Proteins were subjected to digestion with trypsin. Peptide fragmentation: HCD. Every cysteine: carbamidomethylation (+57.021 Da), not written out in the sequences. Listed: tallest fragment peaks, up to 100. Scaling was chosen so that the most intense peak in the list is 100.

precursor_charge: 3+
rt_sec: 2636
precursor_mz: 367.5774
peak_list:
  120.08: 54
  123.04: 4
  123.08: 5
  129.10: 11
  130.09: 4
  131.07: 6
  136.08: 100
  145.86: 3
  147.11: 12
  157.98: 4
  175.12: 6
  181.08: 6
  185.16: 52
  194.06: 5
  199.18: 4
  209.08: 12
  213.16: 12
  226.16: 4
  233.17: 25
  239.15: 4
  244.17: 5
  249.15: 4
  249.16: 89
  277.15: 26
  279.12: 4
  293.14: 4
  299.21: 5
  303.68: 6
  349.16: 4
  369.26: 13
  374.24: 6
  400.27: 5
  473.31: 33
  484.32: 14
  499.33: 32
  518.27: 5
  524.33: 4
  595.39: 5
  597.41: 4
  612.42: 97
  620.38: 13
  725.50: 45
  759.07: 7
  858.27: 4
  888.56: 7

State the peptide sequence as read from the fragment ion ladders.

Neutral mass 1099.710 Da (precursor m/z 367.5774, 3+).

In the y series, reading runs from the C-terminus and begins at water plus a proton (19.018):
y1 147.11: +128.09 = K
y2 244.17: +97.06 = P
y3 400.27: +156.10 = R
y4 499.33: +99.06 = V
y5 612.42: +113.09 = L/I
y6 725.50: +113.08 = L/I
y7 888.56: +163.06 = Y
End of the y ladder to MH+: 212.16 = tentatively L/I + V, order unknown

From these steps alone: {212.16}YLLVRPK. Read L as L or I.

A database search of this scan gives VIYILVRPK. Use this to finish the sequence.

212.16 = VI (calculated 212.152)
Whole peptide: calculated 1099.712 Da, measured 1099.710.

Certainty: 99%
Identified fragments:
- 129.10: y_1-18
- 130.09: y_1-17
- 136.08: imm Y
- 147.11: y_1
- 185.16: a_2
- 213.16: b_2
- 226.16: y_2-18
- 244.17: y_2
- 249.16: internal IY-28
- 277.15: internal IY
- 369.26: internal LVR
- 400.27: y_3
- 499.33: y_4
- 595.39: y_5-17
- 612.42: y_5
- 725.50: y_6
- 888.56: y_7